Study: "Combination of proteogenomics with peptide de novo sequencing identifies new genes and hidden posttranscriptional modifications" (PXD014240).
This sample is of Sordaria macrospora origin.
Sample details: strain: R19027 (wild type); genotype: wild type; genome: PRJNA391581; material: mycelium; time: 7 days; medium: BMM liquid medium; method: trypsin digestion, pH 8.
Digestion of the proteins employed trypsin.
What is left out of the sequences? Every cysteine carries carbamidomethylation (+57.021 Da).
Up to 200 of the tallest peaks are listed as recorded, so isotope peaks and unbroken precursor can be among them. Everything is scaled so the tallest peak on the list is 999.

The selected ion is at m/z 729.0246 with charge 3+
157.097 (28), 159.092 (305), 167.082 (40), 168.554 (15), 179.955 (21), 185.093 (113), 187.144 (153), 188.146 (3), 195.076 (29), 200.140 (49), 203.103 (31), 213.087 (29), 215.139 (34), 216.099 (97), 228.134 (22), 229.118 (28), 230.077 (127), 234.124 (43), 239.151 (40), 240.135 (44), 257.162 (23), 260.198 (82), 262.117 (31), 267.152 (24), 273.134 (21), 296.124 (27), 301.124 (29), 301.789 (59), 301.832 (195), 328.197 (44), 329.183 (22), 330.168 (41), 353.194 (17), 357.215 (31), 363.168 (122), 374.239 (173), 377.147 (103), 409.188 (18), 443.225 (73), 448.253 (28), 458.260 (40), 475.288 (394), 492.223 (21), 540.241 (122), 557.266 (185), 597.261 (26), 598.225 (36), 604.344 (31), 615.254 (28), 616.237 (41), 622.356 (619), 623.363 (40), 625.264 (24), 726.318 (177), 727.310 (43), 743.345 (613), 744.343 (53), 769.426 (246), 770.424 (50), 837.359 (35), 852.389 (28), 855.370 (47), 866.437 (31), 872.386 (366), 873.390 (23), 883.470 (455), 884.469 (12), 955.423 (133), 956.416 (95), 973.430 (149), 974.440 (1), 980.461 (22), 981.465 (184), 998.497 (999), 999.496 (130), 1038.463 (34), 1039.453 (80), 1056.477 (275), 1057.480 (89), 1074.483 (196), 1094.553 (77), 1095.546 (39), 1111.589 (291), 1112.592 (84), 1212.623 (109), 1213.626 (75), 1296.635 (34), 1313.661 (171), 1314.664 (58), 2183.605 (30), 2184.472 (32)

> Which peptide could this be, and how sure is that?
KQADNWETTLDNFFTNIK
ID confidence: confident
Other possibilities: -

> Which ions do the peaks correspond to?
[(998.497, "y8+"), (622.356, "y5+"), (743.345, "b6+"), (883.470, "y7+"), (475.288, "y4+"), (872.386, "b7+"), (159.092, "W immonium"), (1111.589, "y9+"), (1056.477, "b9-H2O+"), (769.426, "y6+"), (1074.483, "b9+"), (557.266, "b5+"), (981.465, "y8-NH3+"), (726.318, "b6-NH3+"), (374.239, "y3+"), (1313.661, "y11+"), (187.144, "internal TL-CO"), (973.430, "b8+"), (955.423, "b8-H2O+"), (999.496, "y8+ isotope"), (230.077, "internal DN"), (363.168, "b6-H2O++"), (540.241, "b5-NH3+"), (185.093, "internal TT-H2O"), (1212.623, "y10+"), (377.147, "internal DNF"), (216.099, "internal TN"), (1057.480, "b9-H2O+ isotope"), (1112.592, "y9+ isotope"), (260.198, "y2+"), (1094.553, "y9-NH3+"), (1213.626, "y10+ isotope"), (443.225, "b4+"), (1314.664, "y11+ isotope"), (744.343, "b6+ isotope"), (770.424, "y6+ isotope"), (200.140, "internal NI-CO"), (855.370, "b7-NH3+"), (328.197, "b3+"), (240.135, "b2-NH3+"), (234.124, "internal NF-CO"), (330.168, "internal TLD"), (239.151, "b2-H2O+"), (458.260, "y4-NH3+"), (623.363, "y5+ isotope"), (1296.635, "y11-NH3+"), (215.139, "internal TL"), (262.117, "internal NF"), (357.215, "y3-NH3+"), (203.103, "internal TT"), (604.344, "y5-H2O+"), (866.437, "y7-NH3+"), (229.118, "internal LD"), (257.162, "b2+"), (873.390, "b7+ isotope"), (228.134, "internal NI"), (329.183, "internal TNI"), (409.188, "internal NFF"), (884.469, "y7+ isotope"), (188.146, "internal TL-CO isotope"), (974.440, "b8+ isotope")]